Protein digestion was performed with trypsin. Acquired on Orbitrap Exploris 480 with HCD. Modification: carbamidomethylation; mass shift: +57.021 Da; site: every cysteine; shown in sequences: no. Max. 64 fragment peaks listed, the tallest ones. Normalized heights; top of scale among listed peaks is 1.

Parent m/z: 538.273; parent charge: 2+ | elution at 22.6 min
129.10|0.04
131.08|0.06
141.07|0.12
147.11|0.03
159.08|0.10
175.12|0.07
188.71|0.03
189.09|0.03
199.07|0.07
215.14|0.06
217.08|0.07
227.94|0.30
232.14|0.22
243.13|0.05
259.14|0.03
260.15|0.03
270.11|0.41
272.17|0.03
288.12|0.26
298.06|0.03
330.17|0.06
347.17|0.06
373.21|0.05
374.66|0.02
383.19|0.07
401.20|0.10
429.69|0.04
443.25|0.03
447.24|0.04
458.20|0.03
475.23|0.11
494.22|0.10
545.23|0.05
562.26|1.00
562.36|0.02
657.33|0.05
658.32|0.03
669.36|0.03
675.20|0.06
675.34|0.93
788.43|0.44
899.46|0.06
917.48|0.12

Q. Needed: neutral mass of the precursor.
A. 1074.531 Da, found by subtracting 1.00728 from the m/z and multiplying the difference by 2.

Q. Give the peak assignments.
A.
y1 175.12
y2 232.14
y3 347.17
y4 475.23
y5 562.26
y6 675.34
y7 788.43
y8 917.48
b2 159.08
b3 288.12
b4 401.20
y4-NH3 458.20
y5-NH3 545.23
y6-H2O 657.33
y6-NH3 658.32
y8-H2O 899.46
b2-H2O 141.07
b3-H2O 270.11
b4-H2O 383.19
a2 131.08
a4 373.21
int SE-CO 189.09
int SE-H2O 199.07
int EL-CO 215.14
int SE 217.08
int EL 243.13
int SEL 330.17
int SELL 443.25

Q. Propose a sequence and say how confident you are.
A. ASELLSQDGR
How sure: 99%

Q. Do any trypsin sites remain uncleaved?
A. None.

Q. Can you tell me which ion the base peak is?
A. m/z 562.26 represents y5, namely the last 5 residues (SQDGR), charge 1+.

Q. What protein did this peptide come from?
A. Serine/threonine-protein phosphatase 2A 56 kDa regulatory subunit gamma isoform (Ppp2r5c, Q60996, Mus musculus), residues 515 to 524.

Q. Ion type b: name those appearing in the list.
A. b2, b3 and b4.